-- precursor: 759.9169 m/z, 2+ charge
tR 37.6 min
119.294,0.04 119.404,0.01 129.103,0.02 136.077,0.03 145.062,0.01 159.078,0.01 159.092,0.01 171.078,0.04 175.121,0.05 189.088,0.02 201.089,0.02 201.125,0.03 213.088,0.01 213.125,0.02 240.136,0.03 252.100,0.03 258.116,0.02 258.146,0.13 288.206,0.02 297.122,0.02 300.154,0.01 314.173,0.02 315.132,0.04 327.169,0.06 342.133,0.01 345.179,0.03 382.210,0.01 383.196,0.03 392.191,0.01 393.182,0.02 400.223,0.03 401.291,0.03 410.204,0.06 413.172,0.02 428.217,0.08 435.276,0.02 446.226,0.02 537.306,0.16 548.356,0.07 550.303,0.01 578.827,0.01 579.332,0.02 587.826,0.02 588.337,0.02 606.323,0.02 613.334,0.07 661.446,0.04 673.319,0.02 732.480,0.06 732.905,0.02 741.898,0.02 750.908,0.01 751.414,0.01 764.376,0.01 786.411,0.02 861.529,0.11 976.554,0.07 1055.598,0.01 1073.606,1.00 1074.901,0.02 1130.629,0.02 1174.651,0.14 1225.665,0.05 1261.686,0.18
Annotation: 145.062 [b2]; 171.078 [internal ST-H2O]; 175.121 [y1]; 189.088 [internal ST]; 201.089 [internal EA]; 201.125 [internal LS]; 213.088 [internal PD]; 240.136 [b3-H2O]; 258.146 [b3]; 288.206 [y2]; 314.173 [internal EAL]; 327.169 [b4-H2O]; 342.133 [internal PDE]; 345.179 [b4]; 401.291 [y3]; 413.172 [internal PDEA]; 428.217 [b5-H2O]; 446.226 [b5]; 537.306 [y9^2+]; 548.356 [y4]; 578.827 [y10-H2O^2+]; 579.332 [y10-H2O^2+ isotope]; 587.826 [y10^2+]; 661.446 [y5]; 673.319 [internal PDEALF]; 732.480 [y6]; 750.908 [p-H2O^2+]; 751.414 [p-NH3^2+]; 861.529 [y7]; 976.554 [y8]; 1055.598 [y9-H2O]; 1073.606 [y9]; 1174.651 [y10]; 1261.686 [y11]
Match: SGLSTPDEALFLIR [very strong, 99%]
Intensity explained: 77%

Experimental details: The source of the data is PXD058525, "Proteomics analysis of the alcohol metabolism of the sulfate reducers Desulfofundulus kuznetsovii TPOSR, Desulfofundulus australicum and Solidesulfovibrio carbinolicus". Sample conditions: material: cells; genotype: wild type; treatment: electron donor: ethanol; dose: 20 mM; medium: sulfate basal medium with cobalt and vitamin B12; time: mid-exponential phase. Digestion: trypsin. Instrument: Orbitrap Exploris 480, HCD.